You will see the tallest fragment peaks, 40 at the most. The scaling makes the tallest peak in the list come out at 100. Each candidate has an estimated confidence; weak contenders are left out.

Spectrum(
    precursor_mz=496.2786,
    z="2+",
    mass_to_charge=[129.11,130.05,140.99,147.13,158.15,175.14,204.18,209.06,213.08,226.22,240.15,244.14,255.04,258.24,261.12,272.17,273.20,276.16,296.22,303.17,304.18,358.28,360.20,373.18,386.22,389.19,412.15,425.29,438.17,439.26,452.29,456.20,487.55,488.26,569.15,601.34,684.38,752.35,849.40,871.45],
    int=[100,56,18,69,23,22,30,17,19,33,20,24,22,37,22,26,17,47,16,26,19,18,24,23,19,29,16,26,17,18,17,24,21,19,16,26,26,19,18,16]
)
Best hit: DKM[+15.9949]LVIEK
Est. probability: 0.99
Could also be: -
Modifications: oxidation on M3
Monoisotopic mass: 990.5420 Da
Matched intensity: 37%
Bonds covered: 6 of 7
Protein: T-complex protein 1 subunit epsilon (Cct5, P80316)
Location: 369-376
Measured neutral mass: 990.543 Da
Order not fixed by the main ion series: D1-K2
Peaks accounted for: [(129.11, "y1-H2O"), (147.13, "y1"), (226.22, "b2-H2O"), (244.14, "b2"), (276.16, "y2"), (373.18, "b3-H2O"), (389.19, "y3"), (487.55, "p-H2O++"), (488.26, "y4"), (601.34, "y5")]

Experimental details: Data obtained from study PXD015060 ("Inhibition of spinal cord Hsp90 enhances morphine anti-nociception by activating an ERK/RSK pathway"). Organism: Mus musculus. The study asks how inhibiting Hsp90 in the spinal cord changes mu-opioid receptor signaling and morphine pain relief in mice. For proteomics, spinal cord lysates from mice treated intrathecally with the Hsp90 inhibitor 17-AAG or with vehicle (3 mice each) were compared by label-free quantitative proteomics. Sample conditions: material: spinal cord lysate; extract: SDS-PAGE gel slice, in-gel trypsin digest. Spectra from Orbitrap Fusion Lumos. Fragment tolerance: 0.5 m/z.